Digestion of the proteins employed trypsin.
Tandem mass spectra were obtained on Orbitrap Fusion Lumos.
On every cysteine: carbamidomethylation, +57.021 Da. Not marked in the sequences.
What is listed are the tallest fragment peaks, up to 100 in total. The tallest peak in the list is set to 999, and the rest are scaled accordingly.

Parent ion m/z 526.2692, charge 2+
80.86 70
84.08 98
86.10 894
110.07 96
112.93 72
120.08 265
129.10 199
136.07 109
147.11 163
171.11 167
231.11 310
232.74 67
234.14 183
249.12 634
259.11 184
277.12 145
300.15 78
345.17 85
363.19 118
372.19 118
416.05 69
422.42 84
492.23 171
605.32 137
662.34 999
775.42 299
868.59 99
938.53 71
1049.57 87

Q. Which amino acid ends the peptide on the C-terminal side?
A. Lysine (K)

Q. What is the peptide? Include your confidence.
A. EFIGLEESK
Probability: 99%
Lower-ranked matches: none close

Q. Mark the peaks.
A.
| m/z | ion |
|---|---|
| 84.08 | Imm-K-NH3 |
| 86.10 | Imm-L/I |
| 120.08 | Imm-F |
| 129.10 | y1-H2O |
| 147.11 | y1 |
| 171.11 | internal-IG |
| 234.14 | y2 |
| 249.12 | a2 |
| 259.11 | b2-H2O |
| 277.12 | b2 |
| 300.15 | internal-GLE |
| 345.17 | y3-H2O |
| 363.19 | y3 |
| 372.19 | b3-H2O |
| 492.23 | y4 |
| 605.32 | y5 |
| 662.34 | y6 |
| 775.42 | y7 |

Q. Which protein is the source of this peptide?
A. DNA starvation/stationary phase protection protein (CTM50_05990, A0A2D3NCE5), residues 5 to 13 (shared; other genes: 10).

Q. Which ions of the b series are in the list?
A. b2.